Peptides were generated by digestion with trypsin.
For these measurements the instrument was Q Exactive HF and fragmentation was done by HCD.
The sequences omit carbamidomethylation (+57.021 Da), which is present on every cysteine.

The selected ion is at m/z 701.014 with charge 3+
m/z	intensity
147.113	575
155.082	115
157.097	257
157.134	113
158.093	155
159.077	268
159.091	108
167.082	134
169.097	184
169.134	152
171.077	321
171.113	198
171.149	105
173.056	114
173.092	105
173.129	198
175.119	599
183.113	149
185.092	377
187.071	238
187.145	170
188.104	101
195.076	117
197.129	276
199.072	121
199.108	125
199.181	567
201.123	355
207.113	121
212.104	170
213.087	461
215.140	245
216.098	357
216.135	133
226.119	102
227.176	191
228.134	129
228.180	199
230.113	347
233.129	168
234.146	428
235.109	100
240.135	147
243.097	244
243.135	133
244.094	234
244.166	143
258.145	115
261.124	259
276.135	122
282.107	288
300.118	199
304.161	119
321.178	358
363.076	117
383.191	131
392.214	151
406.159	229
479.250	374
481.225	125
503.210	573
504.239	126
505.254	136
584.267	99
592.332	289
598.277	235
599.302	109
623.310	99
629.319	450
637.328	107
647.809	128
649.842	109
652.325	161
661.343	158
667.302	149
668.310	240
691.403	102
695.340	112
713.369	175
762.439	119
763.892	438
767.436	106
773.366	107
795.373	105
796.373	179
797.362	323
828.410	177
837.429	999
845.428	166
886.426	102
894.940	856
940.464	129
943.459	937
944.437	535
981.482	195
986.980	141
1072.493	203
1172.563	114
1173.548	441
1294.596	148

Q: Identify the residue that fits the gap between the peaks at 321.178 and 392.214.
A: Spacing 71.036 -> alanine (A), residue mass 71.037.

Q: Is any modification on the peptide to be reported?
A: No, there is none to report.

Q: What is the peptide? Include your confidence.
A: GASPDFTQTRDYAVLSASSK (very strong)

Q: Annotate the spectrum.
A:
147.113: y1
234.146: y2
321.178: y3
392.214: y4
479.250: y5
592.332: y6
691.403: y7
762.439: y8
713.369: y13(2+)
763.892: y14(2+)
837.429: y15(2+)
894.940: y16(2+)
943.459: y17(2+)
629.319: y17(3+)
986.980: y18(2+)
216.098: b3
216.135: y2-H2O
828.410: y15-H2O(2+)
886.426: y16-NH3(2+)
188.104: a3
695.340: prec-NH3(3+)
282.107: internal SPD-H2O
300.118: internal SPD